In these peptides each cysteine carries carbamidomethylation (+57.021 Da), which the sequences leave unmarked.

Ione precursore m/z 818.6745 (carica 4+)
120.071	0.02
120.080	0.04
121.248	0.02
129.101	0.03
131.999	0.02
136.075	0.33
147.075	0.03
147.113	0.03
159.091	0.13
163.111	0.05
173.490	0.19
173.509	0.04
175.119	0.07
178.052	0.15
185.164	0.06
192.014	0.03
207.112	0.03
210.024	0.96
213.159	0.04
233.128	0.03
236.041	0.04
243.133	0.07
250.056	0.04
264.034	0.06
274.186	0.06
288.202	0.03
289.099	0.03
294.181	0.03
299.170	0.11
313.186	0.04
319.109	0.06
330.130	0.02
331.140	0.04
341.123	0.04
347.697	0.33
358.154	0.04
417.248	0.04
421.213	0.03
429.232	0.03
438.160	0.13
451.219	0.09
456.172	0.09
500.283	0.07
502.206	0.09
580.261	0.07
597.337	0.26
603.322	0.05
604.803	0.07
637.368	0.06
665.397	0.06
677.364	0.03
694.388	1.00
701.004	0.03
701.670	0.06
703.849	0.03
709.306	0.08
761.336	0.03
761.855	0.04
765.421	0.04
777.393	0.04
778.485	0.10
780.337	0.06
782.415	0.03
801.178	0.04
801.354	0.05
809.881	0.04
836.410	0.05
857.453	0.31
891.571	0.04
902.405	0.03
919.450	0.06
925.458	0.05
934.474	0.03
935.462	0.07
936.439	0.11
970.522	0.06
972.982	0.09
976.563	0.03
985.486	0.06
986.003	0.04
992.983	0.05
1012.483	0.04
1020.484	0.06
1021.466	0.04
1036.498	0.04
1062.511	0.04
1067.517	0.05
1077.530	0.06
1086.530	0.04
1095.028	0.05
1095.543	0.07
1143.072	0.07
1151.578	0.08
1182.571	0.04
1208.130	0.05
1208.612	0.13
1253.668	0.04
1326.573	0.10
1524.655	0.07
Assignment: (pyro)-QPIEEEASSKEDPTPSKPVVGIIYPPPEVR
Assignment confidence: 0.90
Monoisotopic mass: 3270.6660 Da
Precursor mass error: +0.9 ppm
Intensity explained: 43%
Cleavages seen: 14 of 29
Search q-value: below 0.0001
Neutral mass: 3270.669 Da
Fragment ions: Y immonium at 136.075, y1 at 175.119, int. IE at 243.133, y2 at 274.186, a3 at 294.181, y5 2+ at 299.170, int. PSK at 313.186, int. EEA at 330.130, y6 2+ at 347.697, y7 2+ at 429.232, b4 at 451.219, y4 at 500.283, b5 at 580.261, y5 at 597.337, y6-NH3 at 677.364, y6 at 694.388, b6 at 709.306, b7 at 780.337, y7 at 857.453, y8 at 970.522, b21-NH3 2+ at 1086.530, b21 2+ at 1095.028, b22-NH3 2+ at 1143.072, b22 2+ at 1151.578, b23 2+ at 1208.130, b12 at 1326.573, b14 at 1524.655

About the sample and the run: The analysed material came from Mus musculus. Proteins were digested with trypsin. Recorded with HCD fragmentation (instrument: Orbitrap Fusion Lumos).